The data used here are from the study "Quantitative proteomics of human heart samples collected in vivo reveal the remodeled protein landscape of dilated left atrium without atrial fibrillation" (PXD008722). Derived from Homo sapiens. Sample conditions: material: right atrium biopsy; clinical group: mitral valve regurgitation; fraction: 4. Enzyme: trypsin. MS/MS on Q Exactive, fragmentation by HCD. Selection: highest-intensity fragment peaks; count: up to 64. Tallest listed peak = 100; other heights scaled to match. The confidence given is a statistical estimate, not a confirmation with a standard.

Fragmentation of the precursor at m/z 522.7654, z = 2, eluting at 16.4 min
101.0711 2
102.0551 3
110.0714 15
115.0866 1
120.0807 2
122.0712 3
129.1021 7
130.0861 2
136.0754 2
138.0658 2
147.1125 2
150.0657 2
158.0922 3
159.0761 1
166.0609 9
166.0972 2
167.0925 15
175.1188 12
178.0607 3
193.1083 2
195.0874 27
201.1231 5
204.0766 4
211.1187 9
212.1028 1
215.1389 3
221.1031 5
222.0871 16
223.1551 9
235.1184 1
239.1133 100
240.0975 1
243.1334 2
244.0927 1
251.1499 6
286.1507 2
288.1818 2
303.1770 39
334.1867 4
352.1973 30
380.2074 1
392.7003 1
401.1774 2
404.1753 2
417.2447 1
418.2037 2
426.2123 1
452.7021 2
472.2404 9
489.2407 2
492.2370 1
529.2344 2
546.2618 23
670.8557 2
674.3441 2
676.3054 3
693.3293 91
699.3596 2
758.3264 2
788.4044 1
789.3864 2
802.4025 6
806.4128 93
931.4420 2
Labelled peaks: 110.07 immonium H, 120.08 immonium F, 158.09 y1-NH3, 175.12 y1, 211.12 a2, 221.10 b2-H2O, 223.16 int. HI-CO, 239.11 b2, 244.09 int. GAD, 251.15 int. HI, 286.15 y3-NH3, 303.18 y3, 334.19 b3-H2O, 352.20 b3, 401.18 y4-NH3, 418.20 y4, 472.24 y9 2+, 489.24 y5, 529.23 y6-NH3, 546.26 y6, 676.31 y7-NH3, 693.33 y7, 788.40 y8-H2O, 789.39 y8-NH3, 806.41 y8
Plausible peptides:
1) THIFGADGAR - secure
PTMs: none
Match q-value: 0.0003
Precursor neutral mass: 1043.516 Da
Residues the ladder does not order: G8-A9